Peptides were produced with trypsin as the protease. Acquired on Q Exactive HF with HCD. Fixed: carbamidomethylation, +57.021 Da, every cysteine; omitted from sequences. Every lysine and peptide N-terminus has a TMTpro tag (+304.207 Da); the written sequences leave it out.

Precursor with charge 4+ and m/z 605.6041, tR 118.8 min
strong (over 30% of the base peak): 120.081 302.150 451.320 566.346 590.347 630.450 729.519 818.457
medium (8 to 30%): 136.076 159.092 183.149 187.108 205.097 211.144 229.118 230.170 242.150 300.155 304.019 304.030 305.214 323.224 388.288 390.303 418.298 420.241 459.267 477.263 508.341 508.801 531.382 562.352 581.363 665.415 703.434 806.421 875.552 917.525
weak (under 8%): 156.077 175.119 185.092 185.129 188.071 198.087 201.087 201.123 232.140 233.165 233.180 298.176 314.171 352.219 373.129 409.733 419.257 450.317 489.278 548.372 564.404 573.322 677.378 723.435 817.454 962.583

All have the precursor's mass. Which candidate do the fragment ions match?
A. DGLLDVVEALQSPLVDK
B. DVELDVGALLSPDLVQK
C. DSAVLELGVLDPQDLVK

DGLLDVVEALQSPLVDK, option A.

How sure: 99%
Ion assignments: 451.320 is y1+, 566.346 is y2+, 665.415 is y3+, 875.552 is y5+, 962.583 is y6+, 420.241 is b1+, 477.263 is b2+, 590.347 is b3+, 703.434 is b4+, 818.457 is b5+, 917.525 is b6+, 562.352 is a3+, 298.176 is int SPL, 300.155 is int VEA, 314.171 is int DVV, 305.214 is cleaved tag